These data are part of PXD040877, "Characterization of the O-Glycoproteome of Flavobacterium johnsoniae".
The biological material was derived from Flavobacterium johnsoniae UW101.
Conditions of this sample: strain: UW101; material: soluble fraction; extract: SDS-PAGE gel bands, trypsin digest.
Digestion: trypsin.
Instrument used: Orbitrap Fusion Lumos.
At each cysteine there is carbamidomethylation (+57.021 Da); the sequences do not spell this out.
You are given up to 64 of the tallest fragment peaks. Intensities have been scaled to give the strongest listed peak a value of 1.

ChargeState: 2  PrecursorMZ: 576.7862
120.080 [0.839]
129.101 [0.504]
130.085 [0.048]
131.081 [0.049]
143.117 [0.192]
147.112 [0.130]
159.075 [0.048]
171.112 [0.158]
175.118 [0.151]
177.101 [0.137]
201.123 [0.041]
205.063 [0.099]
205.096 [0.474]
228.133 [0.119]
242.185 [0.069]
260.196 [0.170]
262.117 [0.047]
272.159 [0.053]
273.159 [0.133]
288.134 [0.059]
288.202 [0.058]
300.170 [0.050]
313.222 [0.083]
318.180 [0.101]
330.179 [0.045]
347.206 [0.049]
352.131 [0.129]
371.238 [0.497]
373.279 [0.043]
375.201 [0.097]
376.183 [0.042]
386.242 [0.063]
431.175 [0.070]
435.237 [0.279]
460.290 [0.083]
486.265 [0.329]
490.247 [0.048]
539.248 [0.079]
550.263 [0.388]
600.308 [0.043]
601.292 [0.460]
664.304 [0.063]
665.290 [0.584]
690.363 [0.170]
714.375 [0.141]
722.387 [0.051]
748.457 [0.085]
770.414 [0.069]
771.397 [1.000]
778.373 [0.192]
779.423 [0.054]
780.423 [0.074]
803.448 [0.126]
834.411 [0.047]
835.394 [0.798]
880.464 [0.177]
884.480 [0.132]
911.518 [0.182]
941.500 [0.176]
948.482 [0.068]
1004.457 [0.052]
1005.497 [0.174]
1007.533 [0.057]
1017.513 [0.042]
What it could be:
#1 FGLGLDN(+0.98)M(+15.99)LR (prob. 0.99)
Calculated mass: 1151.5645 Da; Share of listed intensity explained: 66%; Bond coverage: 9 of 9; From protein: Uridine phosphorylase (Fjoh_2837, A5FG12); Taxon: Flavobacterium johnsoniae; Observed mass: 1151.558 Da; Residues the ladder does not order: none
Peak annotations: 120.08 -> immonium F, 175.12 -> y1, 177.10 -> a2, 205.10 -> b2, 228.13 -> int GLG, 288.20 -> y2, 300.17 -> b3-H2O, 318.18 -> b3, 347.21 -> a4, 371.24 -> y3-CH4SO, 375.20 -> b4, 435.24 -> y3, 486.27 -> y4-CH4SO, 550.26 -> y4, 601.29 -> y5-CH4SO, 665.29 -> y5, 714.38 -> y6-CH4SO, 771.40 -> y7-CH4SO, 778.37 -> y6, 835.39 -> y7, 884.48 -> y8-CH4SO, 941.50 -> y9-CH4SO, 948.48 -> y8, 1005.50 -> y9